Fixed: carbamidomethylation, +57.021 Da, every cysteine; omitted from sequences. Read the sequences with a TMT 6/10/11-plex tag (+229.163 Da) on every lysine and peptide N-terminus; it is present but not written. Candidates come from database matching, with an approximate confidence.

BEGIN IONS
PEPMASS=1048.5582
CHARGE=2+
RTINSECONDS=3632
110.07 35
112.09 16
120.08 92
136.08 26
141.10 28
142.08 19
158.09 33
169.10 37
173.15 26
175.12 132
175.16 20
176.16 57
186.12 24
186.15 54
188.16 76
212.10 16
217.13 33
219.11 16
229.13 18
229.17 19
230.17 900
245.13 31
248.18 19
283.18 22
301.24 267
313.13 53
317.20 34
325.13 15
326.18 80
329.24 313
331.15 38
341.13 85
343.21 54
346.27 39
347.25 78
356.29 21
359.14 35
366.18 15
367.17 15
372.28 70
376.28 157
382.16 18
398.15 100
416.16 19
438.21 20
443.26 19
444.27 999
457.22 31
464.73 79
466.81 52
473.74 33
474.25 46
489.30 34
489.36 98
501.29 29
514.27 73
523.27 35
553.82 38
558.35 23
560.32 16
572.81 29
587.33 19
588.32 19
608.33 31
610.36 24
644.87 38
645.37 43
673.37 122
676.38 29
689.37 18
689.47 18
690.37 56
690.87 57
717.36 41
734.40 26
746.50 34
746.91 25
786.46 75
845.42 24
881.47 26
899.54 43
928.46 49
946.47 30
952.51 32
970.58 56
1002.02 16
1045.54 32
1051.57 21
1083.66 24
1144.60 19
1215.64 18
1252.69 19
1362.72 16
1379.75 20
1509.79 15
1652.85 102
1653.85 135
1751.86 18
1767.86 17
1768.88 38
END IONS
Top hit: VN(deam)GSEQTVVAFFIMPAR
Certainty: very high
Alternatives: none in contention
Modifications: deamidation on N2
Formula: C92[13C]4H151N22[15N]O27S
Protein: Glycogen [starch] synthase, muscle (Gys1, Q9Z1E4)
Protein positions: 355-371
Neutral mass: 2095.102 Da
Stretches of unproven order: P15-A16
What each peak is: y1 (175.12), y3 (343.21), y4 (474.25), y5 (587.33), y6 (734.40), y7 (881.47), y8 (952.51), y9 (1051.57), y12 (1379.75), y12++ (690.37), y15 (1652.85), y16 (1767.86), b1 (329.24), b2 (444.27), b3 (501.29), b4 (588.32), b5 (717.36), b6 (845.42), b7 (946.47), b8 (1045.54), b9 (1144.60), b10 (1215.64), b11 (1362.72), b12 (1509.79), y1-NH3 (158.09), y2-NH3 (229.13), y3-NH3 (326.18), y4-NH3 (457.22), b7-H2O (928.46), a1 (301.24), a4 (560.32), a5 (689.37), PA-CO internal (141.10), PA internal (169.10), AF internal (219.11), AFF internal (366.18), immonium R-NH3 (112.09), immonium F (120.08), whole tag (230.17), y12++ 13C (690.87), y15 13C (1653.85)

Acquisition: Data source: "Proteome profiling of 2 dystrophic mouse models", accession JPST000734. Sample: Mus musculus. Recorded for this sample: strain: C57BL/6 background; material: tibialis anterior muscle; health: mixed: healthy and Duchenne muscular dystrophy models; time: 80 weeks of age; multiplexed genotypes: wild type, mdx, mdx52 (3 mice each); fraction: IEF fraction 21. Cleaved with trypsin. Run on Q Exactive, fragmented with HCD.